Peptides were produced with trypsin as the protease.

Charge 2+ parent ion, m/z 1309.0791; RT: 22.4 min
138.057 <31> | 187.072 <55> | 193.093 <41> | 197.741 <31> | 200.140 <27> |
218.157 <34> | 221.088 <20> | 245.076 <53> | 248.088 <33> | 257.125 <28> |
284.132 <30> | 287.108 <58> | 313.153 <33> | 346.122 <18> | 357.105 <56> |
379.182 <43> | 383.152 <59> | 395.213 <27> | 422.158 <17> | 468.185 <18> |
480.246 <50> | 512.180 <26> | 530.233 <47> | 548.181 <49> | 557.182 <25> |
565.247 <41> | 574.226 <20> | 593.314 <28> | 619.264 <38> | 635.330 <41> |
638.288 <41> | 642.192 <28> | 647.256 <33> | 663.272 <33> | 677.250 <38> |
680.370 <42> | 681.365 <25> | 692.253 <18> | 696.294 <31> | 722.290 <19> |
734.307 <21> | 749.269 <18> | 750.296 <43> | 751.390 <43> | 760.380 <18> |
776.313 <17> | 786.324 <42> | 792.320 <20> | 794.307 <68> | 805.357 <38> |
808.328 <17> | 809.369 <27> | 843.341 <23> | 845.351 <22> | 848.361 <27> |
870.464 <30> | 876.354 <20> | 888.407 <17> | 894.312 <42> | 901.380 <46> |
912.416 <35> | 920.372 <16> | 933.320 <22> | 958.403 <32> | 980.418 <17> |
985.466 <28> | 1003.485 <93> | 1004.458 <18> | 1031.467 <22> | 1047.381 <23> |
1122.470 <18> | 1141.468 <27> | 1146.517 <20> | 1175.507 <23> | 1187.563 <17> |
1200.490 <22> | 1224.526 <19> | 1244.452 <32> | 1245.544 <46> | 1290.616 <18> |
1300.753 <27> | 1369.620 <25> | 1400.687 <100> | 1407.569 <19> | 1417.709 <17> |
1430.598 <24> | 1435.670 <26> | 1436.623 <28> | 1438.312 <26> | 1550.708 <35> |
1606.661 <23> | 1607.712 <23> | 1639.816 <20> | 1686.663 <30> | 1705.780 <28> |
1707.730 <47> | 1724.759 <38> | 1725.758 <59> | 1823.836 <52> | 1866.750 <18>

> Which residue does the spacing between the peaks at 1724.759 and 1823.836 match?
gap=99.077; residue=valine (V); residue mass=99.068

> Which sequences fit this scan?
GYTEDEVVSSDFIGDDHASIFDAK
Reliability: high

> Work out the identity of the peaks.
1003.485: y9+
794.307: b7+
1725.758: y16+ 13C
1823.836: y17+
480.246: y4+
548.181: b5-H2O+
1707.730: y16-NH3+
751.390: y7+
680.370: y6+
193.093: a2+
677.250: b6-H2O+
1724.759: y16+
912.416: y17++
1550.708: y14+
218.157: y2+
870.464: y8-H2O+
593.314: y5+
985.466: y9-H2O+
200.140: y2-H2O+
1435.670: y13+
681.365: y6+ 13C
1175.507: y11+
1200.490: b22++
221.088: b2+
346.122: int. TED
1866.750: b17+
776.313: b7-H2O+
980.418: b9+
1417.709: y13-H2O+